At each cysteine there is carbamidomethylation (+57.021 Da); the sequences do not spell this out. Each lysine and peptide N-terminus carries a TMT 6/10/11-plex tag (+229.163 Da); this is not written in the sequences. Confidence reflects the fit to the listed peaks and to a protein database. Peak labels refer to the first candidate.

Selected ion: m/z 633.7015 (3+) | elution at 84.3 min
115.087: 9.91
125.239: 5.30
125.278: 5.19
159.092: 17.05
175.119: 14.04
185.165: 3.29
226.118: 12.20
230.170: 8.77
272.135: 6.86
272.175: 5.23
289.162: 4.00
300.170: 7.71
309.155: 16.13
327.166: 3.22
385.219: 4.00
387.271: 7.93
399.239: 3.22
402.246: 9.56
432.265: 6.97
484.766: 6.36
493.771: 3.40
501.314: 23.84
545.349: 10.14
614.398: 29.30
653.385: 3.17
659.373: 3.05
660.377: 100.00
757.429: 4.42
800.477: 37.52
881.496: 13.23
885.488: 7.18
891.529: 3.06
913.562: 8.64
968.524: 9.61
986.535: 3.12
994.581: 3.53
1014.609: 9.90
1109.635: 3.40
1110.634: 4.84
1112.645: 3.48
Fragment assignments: 175.119 (y1 +R), 289.162 (y2 +N), 402.246 (y3 +I), 501.314 (y4 +V), 614.398 (y5 +L), 800.477 (y6 +W), 913.562 (y7 +L), 1014.609 (y8 +T), 432.265 (b2 +TT), 545.349 (b3 +L), 660.377 (b4 +D), 757.429 (b5 +P), 885.488 (b6 +Q), 986.535 (b7 +T), 272.135 (y2-NH3), 385.219 (y3-NH3), 968.524 (b7-H2O), 226.118 (int(PQ)), 272.175 (int(LW-CO)), 300.170 (int(LW)), 309.155 (int(PQT-H2O)), 327.166 (int(PQT)), 399.239 (int(WLV)), 159.092 (imm W), 230.170 (whole tag)
Suggested sequence: TTLDPQTLWLVINR
Est. probability: 0.99
PTMs: only the fixed ones | Molecular formula: C84[13C]4H144N21[15N]O24 | Monoisotopic mass: 1898.0828 Da | Bonds covered: 12 of 13 | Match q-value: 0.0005 | Protein: Uncharacterized protein (A0A8C5AX60) | Species: Gadus morhua | Observed mass: 1898.083 Da | Order not shown by the fragments: T1-T2

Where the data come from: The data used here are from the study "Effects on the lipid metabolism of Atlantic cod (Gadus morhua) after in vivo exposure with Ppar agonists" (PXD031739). The specimen is from Gadus morhua. The sample: material: liver. Digest: trypsin. Mass spectrometer Q Exactive, fragmentation HCD.